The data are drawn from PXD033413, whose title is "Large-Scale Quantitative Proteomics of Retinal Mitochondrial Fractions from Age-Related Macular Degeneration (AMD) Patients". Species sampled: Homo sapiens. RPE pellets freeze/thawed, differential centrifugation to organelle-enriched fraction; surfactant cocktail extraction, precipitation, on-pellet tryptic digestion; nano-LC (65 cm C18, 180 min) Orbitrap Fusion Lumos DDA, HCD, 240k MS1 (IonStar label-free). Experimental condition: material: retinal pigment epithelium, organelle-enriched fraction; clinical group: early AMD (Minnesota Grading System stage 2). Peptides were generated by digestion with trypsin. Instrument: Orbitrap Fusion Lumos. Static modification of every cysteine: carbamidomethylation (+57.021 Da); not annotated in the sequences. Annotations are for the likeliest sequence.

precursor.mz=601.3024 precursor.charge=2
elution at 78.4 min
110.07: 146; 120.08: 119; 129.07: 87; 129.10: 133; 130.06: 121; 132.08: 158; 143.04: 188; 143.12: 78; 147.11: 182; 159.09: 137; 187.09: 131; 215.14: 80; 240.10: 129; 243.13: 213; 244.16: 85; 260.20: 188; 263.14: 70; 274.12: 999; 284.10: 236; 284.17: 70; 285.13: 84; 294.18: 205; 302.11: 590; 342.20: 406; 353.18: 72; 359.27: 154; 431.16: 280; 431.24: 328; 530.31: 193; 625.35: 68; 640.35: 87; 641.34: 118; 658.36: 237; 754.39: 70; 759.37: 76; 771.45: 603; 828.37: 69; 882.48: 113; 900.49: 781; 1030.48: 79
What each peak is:
  147.11 y1 +K
  294.18 y2 +F
  431.24 y3 +H
  530.31 y4 +V
  658.36 y5 +Q
  771.45 y6 +L
  900.49 y7 +E
  302.11 b2 +DW
  431.16 b3 +E
  129.10 y1-H2O
  641.34 y5-NH3
  882.48 y7-H2O
  284.10 b2-H2O
  274.12 a2
  215.14 int. EL-CO
  243.13 int. EL
  285.13 int. HF
  110.07 imm H
  120.08 imm F
  159.09 imm W
Ranking:
1. DWELQVHFK (99%)
Mods: none | Precursor mass error: -2.1 ppm | Cleavages seen: 7 of 8 | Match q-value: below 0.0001 | Source protein: VIP36-like protein (LMAN2L, Q9H0V9) | Residues: 108-116 | Protein's organism: Homo sapiens